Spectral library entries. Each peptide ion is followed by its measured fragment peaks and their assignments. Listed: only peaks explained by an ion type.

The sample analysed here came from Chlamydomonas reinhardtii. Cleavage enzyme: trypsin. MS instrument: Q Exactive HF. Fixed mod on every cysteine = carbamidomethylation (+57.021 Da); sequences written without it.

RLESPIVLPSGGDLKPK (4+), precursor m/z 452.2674
129.102|0.15 y1-H2O
147.112|0.12 y1
317.108|0.06 internal-SGGD
414.158|0.10 internal-PSGGD
468.255|0.11 b4-H2O
486.267|0.57 b4
575.330|0.14 b11 2+
668.410|0.60 a6
696.404|1.00 b6
714.411|0.18 y7
795.467|0.63 b7
801.444|0.61 y8
898.497|0.49 y9
Confidence: high

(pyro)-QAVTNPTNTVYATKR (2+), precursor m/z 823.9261
175.119|0.01 y1
282.143|0.02 b3
365.180|0.05 b4-H2O
383.192|0.02 b4
475.300|0.02 y4
497.232|0.02 b5
638.358|0.08 y5
737.424|0.03 y6
838.472|0.10 y7
952.512|0.14 y8
1053.568|0.12 y9
1133.590|0.13 y10-NH3
1150.620|1.00 y10
Confidence: high

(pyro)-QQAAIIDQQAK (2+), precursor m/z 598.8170
129.102|0.15 y1-H2O
130.087|0.03 y1-NH3
147.113|0.07 y1
201.123|0.04 y2-NH3
240.098|0.19 b2
311.135|0.81 b3
346.208|0.07 y3
354.174|0.13 a4
365.147|0.06 b4-NH3
382.173|0.34 b4
457.245|0.17 y4-NH3
474.266|0.11 y4
702.380|1.00 y6
815.461|0.52 y7
Confidence: high